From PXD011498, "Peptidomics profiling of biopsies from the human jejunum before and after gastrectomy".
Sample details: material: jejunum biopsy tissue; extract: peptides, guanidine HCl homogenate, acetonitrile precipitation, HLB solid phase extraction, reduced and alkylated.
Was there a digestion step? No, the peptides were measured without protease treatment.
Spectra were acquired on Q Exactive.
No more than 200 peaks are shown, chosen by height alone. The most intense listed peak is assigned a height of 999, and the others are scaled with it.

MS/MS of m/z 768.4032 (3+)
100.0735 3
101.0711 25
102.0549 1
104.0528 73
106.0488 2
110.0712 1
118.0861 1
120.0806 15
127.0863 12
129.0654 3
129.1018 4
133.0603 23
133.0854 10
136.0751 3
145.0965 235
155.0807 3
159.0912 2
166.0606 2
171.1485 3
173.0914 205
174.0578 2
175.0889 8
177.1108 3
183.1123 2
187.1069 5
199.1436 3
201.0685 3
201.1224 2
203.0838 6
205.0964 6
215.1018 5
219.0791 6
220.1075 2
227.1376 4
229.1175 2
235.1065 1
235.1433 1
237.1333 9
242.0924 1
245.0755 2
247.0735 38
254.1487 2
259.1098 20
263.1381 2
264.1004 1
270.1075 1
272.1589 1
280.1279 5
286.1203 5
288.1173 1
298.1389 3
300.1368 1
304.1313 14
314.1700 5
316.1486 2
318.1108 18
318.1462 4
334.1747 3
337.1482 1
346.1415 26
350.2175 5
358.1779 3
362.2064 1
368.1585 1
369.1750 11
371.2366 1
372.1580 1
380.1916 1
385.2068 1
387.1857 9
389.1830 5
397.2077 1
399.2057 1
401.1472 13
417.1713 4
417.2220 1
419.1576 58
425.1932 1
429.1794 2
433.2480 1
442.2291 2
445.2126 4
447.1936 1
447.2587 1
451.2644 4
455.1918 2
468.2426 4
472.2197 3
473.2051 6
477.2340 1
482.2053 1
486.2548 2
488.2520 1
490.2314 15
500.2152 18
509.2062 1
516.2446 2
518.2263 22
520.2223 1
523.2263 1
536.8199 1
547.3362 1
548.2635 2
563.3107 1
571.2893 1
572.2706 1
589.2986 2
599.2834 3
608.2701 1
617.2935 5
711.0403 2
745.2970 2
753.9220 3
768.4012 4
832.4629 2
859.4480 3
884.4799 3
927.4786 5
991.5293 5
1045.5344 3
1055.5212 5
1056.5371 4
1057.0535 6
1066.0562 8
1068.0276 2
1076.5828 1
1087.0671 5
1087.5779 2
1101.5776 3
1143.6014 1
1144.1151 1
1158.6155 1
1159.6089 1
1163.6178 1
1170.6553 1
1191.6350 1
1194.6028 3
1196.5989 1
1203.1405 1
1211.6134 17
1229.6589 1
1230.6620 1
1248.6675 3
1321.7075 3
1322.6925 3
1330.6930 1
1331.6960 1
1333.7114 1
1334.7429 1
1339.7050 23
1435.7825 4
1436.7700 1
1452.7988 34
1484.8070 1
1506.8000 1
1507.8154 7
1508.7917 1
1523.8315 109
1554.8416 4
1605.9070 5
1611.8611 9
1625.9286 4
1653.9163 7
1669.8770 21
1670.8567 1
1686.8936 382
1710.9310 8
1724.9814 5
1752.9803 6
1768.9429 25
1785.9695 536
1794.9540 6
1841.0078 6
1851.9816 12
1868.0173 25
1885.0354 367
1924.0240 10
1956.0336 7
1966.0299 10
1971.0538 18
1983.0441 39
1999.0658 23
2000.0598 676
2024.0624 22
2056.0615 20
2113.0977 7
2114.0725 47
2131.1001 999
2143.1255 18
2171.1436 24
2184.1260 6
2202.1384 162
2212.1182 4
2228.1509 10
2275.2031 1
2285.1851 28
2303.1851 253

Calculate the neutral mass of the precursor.
Multiplying (m/z − 1.00728) by 3 gives a neutral mass of 2302.188 Da.

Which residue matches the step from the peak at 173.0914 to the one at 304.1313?
The peaks are 131.0399 apart, matching methionine (M) with residue mass 131.0405.

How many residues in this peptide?
The peptide has 21 residues.

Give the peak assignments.
mz,ion
133.06,y2
280.13,y3
337.15,y4
500.22,y5
1055.52,y10
1211.61,y11
1339.71,y12
1452.80,y13
1523.83,y14
1686.89,y15
1785.97,y16
1885.04,y17
2000.06,y18
2131.10,y19
1066.06,y19^2
711.04,y19^3
2202.14,y20
1101.58,y20^2
173.09,b2
304.13,b3
419.16,b4
518.23,b5
617.29,b6
1248.67,b11
2024.06,b18
2171.14,b19
2228.15,b20
1194.60,y11-NH3
1321.71,y12-H2O
1322.69,y12-NH3
1435.78,y13-NH3
1506.80,y14-NH3
1669.88,y15-NH3
1768.94,y16-NH3
884.48,y16-H2O^2
1868.02,y17-NH3
1983.04,y18-NH3
991.53,y18-H2O^2
2113.10,y19-H2O
2114.07,y19-NH3
1057.05,y19-H2O^2
2184.13,y20-H2O
155.08,b2-H2O
286.12,b3-H2O
401.15,b4-H2O
599.28,b6-H2O
145.10,a2
490.23,a5
589.30,a6
2143.13,a19
768.40,precursor^3
2303.19,precursor
171.15,internal-VV-CO
175.09,internal-AM-CO
187.11,internal-DV-CO
199.14,internal-VV
203.08,internal-AM
205.10,internal-GF
215.10,internal-DV
219.08,internal-MD-CO
235.11,internal-YA
235.14,internal-VY-CO
247.07,internal-MD
263.14,internal-VY
314.17,internal-DVV
318.11,internal-AMD
334.17,internal-VYA
346.14,internal-MDV
362.21,internal-VVY
368.16,internal-YGF
371.24,internal-RTL
445.21,internal-MDVV
447.26,internal-VYAL
477.23,internal-DVVY
101.07,imm(Q)
104.05,imm(M)
120.08,imm(F)
136.08,imm(Y)

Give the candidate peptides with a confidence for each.
TAMDVVYALKRQGRTLYGFGG
ID confidence: almost certain, 99%